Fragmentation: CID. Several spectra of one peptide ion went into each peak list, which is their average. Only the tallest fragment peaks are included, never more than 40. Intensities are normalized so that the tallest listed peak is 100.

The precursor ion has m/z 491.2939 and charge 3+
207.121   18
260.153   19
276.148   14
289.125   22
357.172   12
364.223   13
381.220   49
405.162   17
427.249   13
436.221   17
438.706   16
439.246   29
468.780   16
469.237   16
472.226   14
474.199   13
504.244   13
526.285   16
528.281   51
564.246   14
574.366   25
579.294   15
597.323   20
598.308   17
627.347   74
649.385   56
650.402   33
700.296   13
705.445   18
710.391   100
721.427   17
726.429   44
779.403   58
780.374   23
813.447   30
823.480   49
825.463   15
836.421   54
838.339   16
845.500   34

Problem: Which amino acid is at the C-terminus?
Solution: K, lysine.

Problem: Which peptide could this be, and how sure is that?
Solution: IPIPDLPVVFPHK [high, 99%]

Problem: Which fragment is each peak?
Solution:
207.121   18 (?)
260.153   19 (?)
276.148   14 (?)
289.125   22 (?)
357.172   12 (?)
364.223   13 (?)
381.220   49 (y3)
405.162   17 (?)
427.249   13 (?)
436.221   17 (?)
438.706   16 (?)
439.246   29 (internal IPDL)
468.780   16 (y8(2+))
469.237   16 (?)
472.226   14 (?)
474.199   13 (?)
504.244   13 (?)
526.285   16 (y9(2+))
528.281   51 (y4)
564.246   14 (?)
574.366   25 (?)
579.294   15 (?)
597.323   20 (?)
598.308   17 (?)
627.347   74 (y5)
649.385   56 (b6)
650.402   33 (?)
700.296   13 (?)
705.445   18 (?)
710.391   100 (?)
721.427   17 (?)
726.429   44 (y6)
779.403   58 (?)
780.374   23 (?)
813.447   30 (?)
823.480   49 (y7)
825.463   15 (?)
836.421   54 (?)
838.339   16 (?)
845.500   34 (b8)

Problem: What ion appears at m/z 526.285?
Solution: At m/z 526.285 the ion is y9(2+), which denotes the last 9 residues (DLPVVFPHK), charge 2+.

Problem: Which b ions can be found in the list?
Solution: b6 and b8.

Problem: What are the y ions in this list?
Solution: y3, y4, y5, y6, y7, y8 and y9.